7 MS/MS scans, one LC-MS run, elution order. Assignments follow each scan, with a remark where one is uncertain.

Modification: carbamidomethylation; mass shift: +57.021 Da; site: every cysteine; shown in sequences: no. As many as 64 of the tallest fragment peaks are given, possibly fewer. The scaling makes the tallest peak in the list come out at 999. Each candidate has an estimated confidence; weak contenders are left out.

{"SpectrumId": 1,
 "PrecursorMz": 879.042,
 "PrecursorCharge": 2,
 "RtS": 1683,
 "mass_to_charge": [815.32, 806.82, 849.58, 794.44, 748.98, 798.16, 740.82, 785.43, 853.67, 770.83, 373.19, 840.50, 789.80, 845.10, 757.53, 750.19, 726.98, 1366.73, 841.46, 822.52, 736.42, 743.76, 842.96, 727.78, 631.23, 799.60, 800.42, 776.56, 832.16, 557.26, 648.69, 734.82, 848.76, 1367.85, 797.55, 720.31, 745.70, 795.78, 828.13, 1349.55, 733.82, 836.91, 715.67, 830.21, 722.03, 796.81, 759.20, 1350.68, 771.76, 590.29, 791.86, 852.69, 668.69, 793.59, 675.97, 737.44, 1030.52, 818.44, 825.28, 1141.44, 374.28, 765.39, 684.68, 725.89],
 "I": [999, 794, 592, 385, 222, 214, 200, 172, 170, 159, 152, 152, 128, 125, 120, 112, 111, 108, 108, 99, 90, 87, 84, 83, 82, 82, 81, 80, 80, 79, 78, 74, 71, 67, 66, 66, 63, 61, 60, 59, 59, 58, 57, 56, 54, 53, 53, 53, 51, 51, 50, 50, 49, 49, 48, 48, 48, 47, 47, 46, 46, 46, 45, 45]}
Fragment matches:
y14 2+	815.32
y3-H2O	373.19
b13 2+	757.53
b12	1366.73
b12 M+1	1367.85
y5	590.29
y9	1030.52
y3-H2O M+1	374.28
Sequence: KRASRQRGKVKAFPK - 40%; or another sequence or form - 60%

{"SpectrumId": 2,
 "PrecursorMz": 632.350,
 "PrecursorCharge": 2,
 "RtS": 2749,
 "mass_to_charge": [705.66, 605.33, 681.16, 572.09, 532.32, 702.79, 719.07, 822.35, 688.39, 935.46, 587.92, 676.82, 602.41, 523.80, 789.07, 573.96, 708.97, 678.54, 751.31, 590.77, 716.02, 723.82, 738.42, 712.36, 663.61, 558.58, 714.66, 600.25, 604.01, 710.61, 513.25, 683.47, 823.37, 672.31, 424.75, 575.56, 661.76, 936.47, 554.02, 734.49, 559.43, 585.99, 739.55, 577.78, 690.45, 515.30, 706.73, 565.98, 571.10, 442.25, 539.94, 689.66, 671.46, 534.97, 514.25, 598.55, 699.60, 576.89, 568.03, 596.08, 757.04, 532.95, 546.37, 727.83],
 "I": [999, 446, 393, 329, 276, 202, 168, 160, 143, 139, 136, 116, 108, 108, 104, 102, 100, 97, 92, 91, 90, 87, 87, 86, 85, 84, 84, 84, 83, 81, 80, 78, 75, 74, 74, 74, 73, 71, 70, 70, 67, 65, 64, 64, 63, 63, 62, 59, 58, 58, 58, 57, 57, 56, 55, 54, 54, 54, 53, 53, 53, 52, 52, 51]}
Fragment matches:
y9 2+	532.32
y7	822.35
y8	935.46
y6	751.31
b7	738.42
b5	513.25
y7 M+1	823.37
b4	442.25
Sequence: TVKLAKPTNYE - 99%
Termini: one end was not made by the enzyme

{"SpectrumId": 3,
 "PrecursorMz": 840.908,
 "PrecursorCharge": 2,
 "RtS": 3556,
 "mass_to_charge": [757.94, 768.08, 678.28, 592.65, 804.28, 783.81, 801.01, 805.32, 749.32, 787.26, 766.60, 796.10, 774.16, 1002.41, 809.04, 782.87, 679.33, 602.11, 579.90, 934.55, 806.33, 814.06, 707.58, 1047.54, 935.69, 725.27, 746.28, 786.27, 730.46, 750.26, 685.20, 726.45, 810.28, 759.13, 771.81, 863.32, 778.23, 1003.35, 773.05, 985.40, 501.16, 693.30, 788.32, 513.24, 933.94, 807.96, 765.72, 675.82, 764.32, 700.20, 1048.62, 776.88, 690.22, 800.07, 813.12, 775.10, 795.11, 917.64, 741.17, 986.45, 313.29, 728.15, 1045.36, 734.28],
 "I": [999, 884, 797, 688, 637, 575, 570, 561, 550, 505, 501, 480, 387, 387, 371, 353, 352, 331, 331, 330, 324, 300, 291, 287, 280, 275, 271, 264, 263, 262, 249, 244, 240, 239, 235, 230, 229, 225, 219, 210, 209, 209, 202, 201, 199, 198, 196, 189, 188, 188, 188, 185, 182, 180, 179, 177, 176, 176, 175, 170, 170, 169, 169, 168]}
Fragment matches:
b14 2+	757.94
y6	678.28
y7	749.32
b9	1002.41
y14 2+	782.87
y6 M+1	679.33
y9	934.55
y10	1047.54
b6	746.28
y7 M+1	750.26
y8	863.32
b9 M+1	1003.35
b9-NH3	985.40
y10 M+1	1048.62
Sequence: DKCTQLANAPSKAEF as its M+1 isotope - 99%
Protein's organism: Schizosaccharomyces pombe

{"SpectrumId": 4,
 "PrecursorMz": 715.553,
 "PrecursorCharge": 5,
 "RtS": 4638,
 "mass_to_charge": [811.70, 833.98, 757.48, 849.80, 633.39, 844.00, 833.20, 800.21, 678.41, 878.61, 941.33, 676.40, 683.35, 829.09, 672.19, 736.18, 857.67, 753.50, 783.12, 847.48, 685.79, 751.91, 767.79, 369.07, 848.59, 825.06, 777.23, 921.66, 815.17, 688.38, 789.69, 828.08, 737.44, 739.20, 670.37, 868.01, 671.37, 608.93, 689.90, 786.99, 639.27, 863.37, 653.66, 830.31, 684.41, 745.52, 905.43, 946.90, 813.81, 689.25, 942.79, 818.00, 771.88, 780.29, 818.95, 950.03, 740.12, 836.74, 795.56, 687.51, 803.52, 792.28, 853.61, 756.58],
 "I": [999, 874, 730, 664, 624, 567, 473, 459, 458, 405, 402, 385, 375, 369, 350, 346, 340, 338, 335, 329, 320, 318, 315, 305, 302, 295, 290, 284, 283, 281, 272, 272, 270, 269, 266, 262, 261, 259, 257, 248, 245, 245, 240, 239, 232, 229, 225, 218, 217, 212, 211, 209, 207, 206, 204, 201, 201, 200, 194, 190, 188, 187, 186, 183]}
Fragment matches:
y16 3+	633.39
y22 3+	878.61
b8	941.33
y17 3+	676.40
b6	683.35
y7	736.18
Sequence: DKVRALEESNYELEGKIKEWYEKHGNSHQG - 90%
Protein's organism: Homo sapiens | Termini: one end was not made by the enzyme

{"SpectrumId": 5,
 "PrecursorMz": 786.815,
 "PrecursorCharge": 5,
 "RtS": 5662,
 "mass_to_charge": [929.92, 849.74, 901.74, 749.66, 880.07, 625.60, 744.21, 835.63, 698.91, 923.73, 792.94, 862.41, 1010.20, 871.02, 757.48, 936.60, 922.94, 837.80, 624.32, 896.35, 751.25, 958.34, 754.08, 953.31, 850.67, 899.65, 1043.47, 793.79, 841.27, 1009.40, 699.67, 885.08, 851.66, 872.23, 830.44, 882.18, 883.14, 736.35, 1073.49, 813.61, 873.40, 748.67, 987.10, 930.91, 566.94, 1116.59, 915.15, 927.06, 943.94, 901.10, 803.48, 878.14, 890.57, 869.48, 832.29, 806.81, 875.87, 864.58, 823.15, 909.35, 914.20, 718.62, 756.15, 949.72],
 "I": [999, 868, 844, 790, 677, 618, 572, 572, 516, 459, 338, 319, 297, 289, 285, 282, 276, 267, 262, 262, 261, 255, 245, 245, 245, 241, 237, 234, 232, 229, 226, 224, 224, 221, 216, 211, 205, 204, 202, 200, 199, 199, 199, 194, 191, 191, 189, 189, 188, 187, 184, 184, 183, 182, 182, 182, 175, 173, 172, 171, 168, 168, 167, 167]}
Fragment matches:
y10 2+	625.60
y11 2+	698.91
y13 2+	792.94
b20 2+	1116.59
Sequence: DVLSAVKACLEEKKISEALFLSTFGGKECRKCVR as its M+1 isotope - 90%
Protein's organism: Schizosaccharomyces pombe

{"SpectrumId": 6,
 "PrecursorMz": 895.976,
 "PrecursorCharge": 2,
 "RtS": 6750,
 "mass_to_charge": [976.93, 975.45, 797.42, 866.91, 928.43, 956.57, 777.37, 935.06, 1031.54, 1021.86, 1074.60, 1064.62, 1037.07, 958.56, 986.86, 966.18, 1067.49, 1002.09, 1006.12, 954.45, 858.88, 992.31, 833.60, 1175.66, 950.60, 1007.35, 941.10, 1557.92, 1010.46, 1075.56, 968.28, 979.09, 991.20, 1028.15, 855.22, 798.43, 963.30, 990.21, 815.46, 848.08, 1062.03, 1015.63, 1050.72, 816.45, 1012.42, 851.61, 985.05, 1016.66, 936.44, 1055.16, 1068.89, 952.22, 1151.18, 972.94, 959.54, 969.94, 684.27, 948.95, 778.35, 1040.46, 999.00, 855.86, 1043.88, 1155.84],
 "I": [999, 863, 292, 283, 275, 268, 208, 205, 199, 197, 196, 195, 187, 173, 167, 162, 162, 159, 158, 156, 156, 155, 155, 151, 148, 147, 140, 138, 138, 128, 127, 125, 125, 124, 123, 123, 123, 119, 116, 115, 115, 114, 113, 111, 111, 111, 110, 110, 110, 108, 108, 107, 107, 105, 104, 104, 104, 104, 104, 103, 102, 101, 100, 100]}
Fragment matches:
y9	975.45
b7-H2O	797.42
y7	777.37
y10	1074.60
y11	1175.66
y10 M+1	1075.56
b7-H2O M+1	798.43
b7	815.46
y7 M+1	778.35
Sequence: DLLCLTVPTPPSYVKS as its M+1 isotope - 90%
Protein's organism: Schizosaccharomyces pombe

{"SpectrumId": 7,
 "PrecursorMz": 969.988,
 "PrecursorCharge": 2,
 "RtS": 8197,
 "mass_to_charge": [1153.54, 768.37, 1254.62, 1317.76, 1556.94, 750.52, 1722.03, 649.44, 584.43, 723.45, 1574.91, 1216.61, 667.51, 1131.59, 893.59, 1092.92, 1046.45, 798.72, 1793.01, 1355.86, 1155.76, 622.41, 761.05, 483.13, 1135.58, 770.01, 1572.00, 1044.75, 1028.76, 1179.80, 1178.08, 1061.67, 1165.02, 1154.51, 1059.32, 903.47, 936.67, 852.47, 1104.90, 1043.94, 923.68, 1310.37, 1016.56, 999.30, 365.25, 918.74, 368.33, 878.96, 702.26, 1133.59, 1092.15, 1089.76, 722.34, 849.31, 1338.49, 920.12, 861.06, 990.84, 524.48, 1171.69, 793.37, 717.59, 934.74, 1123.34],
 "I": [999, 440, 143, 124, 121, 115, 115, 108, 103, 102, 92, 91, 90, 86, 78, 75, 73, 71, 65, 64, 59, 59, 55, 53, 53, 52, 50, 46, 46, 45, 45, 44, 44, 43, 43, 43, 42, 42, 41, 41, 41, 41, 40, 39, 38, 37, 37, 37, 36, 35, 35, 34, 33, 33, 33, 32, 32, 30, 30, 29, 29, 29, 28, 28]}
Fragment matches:
y11	1153.54
b7-H2O	768.37
y12	1254.62
b12	1317.76
b15-H2O	1556.94
b16	1722.03
b5	584.43
y7	723.45
b15	1574.91
b11	1216.61
b6-H2O	667.51
y9	893.59
b9	1046.45
b17	1793.01
y13	1355.86
y6	622.41
y11-H2O	1135.58
y15	1572.00
b9-H2O	1028.76
y11 M+1	1154.51
y3	365.25
b3	368.33
Sequence: (+26.02)-DLIDTTTPYGLTGSIFAQ - 85%; or another sequence or form - 15%
Protein's organism: Schizosaccharomyces pombe

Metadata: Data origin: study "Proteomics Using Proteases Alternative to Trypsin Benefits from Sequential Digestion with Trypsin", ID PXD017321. Organism of origin: Schizosaccharomyces pombe OY26. Sample details: strain: oy26; material: whole cell lysate; extract: in-gel digest with AspN. The proteins underwent Asp-N digestion. Mass spectrometer: LTQ Orbitrap Elite. Fragmentation method: CID. MS2 resolution: low (0.5 m/z tolerance).